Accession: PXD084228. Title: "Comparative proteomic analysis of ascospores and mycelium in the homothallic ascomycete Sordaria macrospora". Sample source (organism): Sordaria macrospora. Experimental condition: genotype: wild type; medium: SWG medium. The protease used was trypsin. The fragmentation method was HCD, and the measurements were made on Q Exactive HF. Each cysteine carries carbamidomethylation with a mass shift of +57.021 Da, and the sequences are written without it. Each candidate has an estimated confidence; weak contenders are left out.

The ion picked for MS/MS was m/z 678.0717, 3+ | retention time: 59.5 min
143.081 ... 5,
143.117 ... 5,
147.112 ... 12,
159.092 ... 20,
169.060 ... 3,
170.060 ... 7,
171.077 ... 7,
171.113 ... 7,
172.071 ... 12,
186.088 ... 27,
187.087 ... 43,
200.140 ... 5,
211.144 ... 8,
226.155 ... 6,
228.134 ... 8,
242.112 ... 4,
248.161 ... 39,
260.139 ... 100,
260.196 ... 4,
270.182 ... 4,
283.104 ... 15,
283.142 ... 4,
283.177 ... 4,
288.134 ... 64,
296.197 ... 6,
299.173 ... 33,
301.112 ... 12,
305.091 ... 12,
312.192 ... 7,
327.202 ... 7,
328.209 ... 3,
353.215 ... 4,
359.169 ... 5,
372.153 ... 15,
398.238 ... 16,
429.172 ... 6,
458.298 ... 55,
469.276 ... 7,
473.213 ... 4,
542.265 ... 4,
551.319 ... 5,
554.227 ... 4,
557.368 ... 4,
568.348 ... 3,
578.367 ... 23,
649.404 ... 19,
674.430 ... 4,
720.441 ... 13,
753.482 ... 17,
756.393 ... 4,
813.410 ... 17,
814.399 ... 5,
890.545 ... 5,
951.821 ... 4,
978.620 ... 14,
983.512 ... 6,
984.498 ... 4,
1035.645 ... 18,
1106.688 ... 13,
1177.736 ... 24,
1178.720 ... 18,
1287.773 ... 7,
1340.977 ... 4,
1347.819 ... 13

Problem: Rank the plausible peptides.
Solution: TWANLVAVAAGPKPVVPLTK [0.99]

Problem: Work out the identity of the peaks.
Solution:
internal AA	143.081
internal VA-CO	143.117
y1	147.112
W immonium	159.092
internal VA	171.113
internal AN	186.088
internal NL-CO	200.140
internal PL	211.144
internal PK	226.155
internal NL	228.134
y2	248.161
a2	260.139
y5-H2O++	270.182
internal GPK	283.177
b2	288.134
internal PVV	296.197
internal ANL	299.173
internal PLT	312.192
internal NLV	327.202
b3	359.169
internal ANLV	398.238
y4	458.298
b4	473.213
y5	557.368
y14++	674.430
y7	753.482
b7	756.393
y9	978.620
y10	1035.645
y11	1106.688
y12	1177.736
y14	1347.819